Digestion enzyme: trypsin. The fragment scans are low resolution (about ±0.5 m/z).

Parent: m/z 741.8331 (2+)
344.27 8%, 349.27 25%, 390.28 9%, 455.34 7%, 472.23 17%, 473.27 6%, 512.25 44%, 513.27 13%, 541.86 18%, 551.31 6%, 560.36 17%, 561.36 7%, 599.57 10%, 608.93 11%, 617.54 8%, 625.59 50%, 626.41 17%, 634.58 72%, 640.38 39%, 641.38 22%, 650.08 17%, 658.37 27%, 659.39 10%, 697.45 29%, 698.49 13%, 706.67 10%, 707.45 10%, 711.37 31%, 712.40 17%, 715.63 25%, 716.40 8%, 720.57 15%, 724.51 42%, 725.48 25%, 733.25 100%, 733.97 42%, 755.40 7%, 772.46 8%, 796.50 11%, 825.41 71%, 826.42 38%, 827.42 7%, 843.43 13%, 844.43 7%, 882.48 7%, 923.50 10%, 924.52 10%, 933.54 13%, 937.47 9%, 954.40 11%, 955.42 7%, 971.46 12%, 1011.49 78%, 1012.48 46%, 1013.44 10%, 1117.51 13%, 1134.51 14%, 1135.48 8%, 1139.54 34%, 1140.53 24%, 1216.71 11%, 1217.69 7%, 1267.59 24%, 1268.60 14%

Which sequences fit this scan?
SQQQWNAQYSDK
Confidence: secure

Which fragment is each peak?
b3 344.27 | y3 349.27 | b4-NH3 455.34 | b4 472.23 | b4+i 473.27 | y4 512.25 | y4+i 513.27 | y10²⁺ 634.58 | y5 640.38 | b5 658.37 | b5+i 659.39 | y6 711.37 | y6+i 712.40 | precursor-H2O²⁺ 733.25 | b6-NH3 755.40 | b6 772.46 | y7 825.41 | y7+i 826.42 | b7 843.43 | b7+i 844.43 | b8-NH3 954.40 | b8-NH3+i 955.42 | b8 971.46 | y8 1011.49 | y8+i 1012.48 | b9-NH3 1117.51 | b9 1134.51 | b9+i 1135.48 | y9 1139.54 | y9+i 1140.53 | y10 1267.59 | y10+i 1268.60

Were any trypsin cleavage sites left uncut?
It has none.

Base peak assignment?
m/z 733.25 is precursor-H2O²⁺: the whole peptide after loss of water.

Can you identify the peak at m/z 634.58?
m/z 634.58 is identified as y10²⁺, representing the last 10 residues (QQWNAQYSDK), charge 2+.